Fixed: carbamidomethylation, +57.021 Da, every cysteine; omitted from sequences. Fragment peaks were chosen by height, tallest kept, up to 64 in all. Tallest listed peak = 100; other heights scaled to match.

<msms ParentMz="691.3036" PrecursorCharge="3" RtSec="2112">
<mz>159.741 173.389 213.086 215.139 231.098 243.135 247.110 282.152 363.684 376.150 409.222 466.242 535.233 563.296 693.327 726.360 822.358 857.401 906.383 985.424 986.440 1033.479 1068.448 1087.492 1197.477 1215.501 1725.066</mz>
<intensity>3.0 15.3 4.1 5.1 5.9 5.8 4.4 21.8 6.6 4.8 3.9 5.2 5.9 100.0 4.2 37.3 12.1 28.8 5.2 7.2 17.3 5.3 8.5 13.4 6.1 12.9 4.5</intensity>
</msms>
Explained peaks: y3 (409.222) | y4 (466.242) | y5 (563.296) | y5^2 (282.152) | y6 (726.360) | y6^2 (363.684) | y7 (857.401) | y8 (986.440) | y9 (1087.492) | b2 (243.135) | b7 (822.358) | b8 (985.424) | b10 (1215.501) | y15-H2O^2 (906.383) | b9-H2O (1068.448) | a2 (215.139) | internal ET-H2O (213.086) | internal ET (231.098)
Match: IEGETYEYTEMYPGFSR 0.99
Chemical formula: C93H130N20O32S | Monoisotopic mass: 2070.8881 Da | Intensity explained: 85% | Bond coverage: 9 of 16 | Source protein: Rubrerythrin-1 (rbr1, A0A0D8FWX3) | Neutral mass: 2070.889 Da

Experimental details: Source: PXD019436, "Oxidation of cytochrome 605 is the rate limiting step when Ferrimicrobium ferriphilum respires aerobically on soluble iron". The biological source of the sample is Ferrimicrobium acidiphilum DSM 19497. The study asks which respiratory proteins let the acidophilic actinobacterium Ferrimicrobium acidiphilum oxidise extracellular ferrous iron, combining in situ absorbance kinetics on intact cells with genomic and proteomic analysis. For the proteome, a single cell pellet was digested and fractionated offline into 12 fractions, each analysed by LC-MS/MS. Recorded for this sample: run type: fraction series; strain: DSM 19497; material: cells; fraction: basic reverse phase fraction 07. Proteolytic enzyme: trypsin. Instrument: Orbitrap Fusion; fragmentation: HCD.